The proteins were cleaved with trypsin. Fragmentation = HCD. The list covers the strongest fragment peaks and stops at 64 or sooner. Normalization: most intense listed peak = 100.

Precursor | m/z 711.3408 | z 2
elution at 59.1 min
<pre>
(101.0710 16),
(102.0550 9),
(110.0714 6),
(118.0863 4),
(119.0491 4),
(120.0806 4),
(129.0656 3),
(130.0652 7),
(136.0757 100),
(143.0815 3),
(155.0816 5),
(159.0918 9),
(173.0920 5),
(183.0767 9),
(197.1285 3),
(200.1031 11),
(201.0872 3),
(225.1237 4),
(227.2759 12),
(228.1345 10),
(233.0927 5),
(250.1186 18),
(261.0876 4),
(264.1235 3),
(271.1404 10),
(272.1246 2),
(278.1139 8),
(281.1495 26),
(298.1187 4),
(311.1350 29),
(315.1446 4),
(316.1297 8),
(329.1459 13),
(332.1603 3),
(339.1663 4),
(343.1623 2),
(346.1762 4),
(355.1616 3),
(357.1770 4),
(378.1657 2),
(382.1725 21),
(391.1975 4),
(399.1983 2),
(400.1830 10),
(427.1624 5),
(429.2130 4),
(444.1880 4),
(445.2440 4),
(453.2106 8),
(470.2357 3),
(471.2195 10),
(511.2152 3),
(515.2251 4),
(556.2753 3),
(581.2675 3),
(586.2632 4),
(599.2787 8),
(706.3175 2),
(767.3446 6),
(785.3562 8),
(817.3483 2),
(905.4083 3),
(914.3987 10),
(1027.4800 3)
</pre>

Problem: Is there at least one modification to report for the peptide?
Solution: No, there is none to report.

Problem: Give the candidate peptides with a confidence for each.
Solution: EAQAAQWELNYV (confidence 99%)

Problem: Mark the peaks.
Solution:
imm(Y) 136.0757
b3-H2O 311.1350
y2 281.1495
b4-H2O 382.1725
int. NY-CO 250.1186
imm(Q) 101.0710
b3 329.1459
int. AQ 200.1031
b4 400.1830
int. LN 228.1345
int. AQA 271.1404
b8 914.3987
b5 471.2195
imm(W) 159.0918
b2-H2O 183.0767
a1 102.0550
int. NY 278.1139
b5-H2O 453.2106
b7 785.3562
b6 599.2787
int. WE 316.1297
b7-H2O 767.3446
a2 173.0920
int. AQWE 515.2251
int. WEL 429.2130
int. QWE 444.1880
int. LNY 391.1975
y1 118.0863
int. ELN 357.1770
int. WE-H2O 298.1187
int. QW 315.1446
int. ELN-H2O 339.1663
int. AA 143.0815
b2 201.0872
b9 1027.4800
b6-H2O 581.2675
int. QAAQ 399.1983
y3-NH3 378.1657

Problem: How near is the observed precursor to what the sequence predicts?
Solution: Against the calculated m/z of 711.3384, the error is +3.3 ppm.

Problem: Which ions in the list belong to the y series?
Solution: y1 and y2.

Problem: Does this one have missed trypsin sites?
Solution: Zero missed sites.

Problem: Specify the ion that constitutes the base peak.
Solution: m/z 136.0757 is due to imm(Y), that is, the immonium ion of tyrosine.